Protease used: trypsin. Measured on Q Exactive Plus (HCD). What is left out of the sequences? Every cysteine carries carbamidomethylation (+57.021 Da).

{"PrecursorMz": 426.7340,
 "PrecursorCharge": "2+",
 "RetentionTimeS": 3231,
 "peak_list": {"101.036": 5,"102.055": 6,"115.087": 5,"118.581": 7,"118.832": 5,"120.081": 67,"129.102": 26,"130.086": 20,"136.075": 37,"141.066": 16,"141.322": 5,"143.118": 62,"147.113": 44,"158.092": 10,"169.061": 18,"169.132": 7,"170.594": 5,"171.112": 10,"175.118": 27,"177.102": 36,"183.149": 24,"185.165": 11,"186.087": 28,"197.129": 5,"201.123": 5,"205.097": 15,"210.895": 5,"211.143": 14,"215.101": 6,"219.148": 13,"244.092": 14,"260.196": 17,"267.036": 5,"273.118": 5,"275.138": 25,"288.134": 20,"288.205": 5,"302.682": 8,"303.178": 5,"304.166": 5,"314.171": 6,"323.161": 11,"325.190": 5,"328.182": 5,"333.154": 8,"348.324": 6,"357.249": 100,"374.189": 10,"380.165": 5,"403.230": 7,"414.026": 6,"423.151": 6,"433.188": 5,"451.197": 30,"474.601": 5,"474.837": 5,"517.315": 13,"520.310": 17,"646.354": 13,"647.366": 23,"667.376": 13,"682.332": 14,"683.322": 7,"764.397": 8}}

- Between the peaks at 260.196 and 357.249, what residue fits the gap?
  Gap of 97.053 observed, consistent with residue mass 97.053 for proline (P).

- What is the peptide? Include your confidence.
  {"ANFYPLK": "99%"}

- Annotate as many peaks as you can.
  357.25 is y_3, 120.08 is imm(F), 147.11 is y_1, 136.08 is imm(Y), 186.09 is b_2, 129.10 is y_1-H2O, 130.09 is y_1-NH3, 169.06 is b_2-NH3, 520.31 is y_4, 260.20 is y_2, 667.38 is y_5, 158.09 is a_2, 764.40 is y_6-NH3, 333.15 is b_3

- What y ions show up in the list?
  y1, y2, y3, y4 and y5.

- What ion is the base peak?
  You are looking at y_3 at m/z 357.249, which corresponds to the last 3 residues (PLK), charge 1+.

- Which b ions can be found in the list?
  b2 and b3.

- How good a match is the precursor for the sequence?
  The calculated m/z equals 426.7343; accordingly, the error equals -0.8 ppm.